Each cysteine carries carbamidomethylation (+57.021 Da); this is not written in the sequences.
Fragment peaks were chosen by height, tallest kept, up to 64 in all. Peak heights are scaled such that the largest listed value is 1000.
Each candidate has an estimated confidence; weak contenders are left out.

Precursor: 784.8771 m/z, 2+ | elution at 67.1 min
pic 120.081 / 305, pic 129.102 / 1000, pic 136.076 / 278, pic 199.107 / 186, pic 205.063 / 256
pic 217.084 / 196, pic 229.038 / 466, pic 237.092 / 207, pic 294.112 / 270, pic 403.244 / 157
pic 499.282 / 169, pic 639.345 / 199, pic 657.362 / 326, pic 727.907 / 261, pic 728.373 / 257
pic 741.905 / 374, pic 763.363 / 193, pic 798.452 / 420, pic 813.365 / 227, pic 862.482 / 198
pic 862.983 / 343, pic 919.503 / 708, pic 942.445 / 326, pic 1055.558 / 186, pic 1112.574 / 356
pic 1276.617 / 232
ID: KAALDGTPGMIGYGM(ox)A
Confidence in the match: 0.90
Theoretical neutral mass: 1567.7375 Da
Backbone bonds with an ion: 6 of 15
Protein: Dihydropteridine reductase (QDPR, P09417)
Location: 138-153
Protein's organism: Homo sapiens
Neutral mass: 1567.740 Da
Order not shown by the fragments: K1-D5, G6-T7, P8-I11, M15-A16
Peak assignments:
y2 237.092
y3 294.112
b5 499.282
b7 657.362
b11 1055.558
b12 1112.574
b7-H2O 639.345
imm. Y 136.076

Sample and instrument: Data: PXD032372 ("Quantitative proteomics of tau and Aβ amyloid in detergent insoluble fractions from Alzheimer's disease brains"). Organism(s): Homo sapiens. Recorded for this sample: material: frontal cortex; clinical group: Alzheimer's disease. The peptides come from proteins digested with Lys-N. Acquisition: HCD on Orbitrap Eclipse.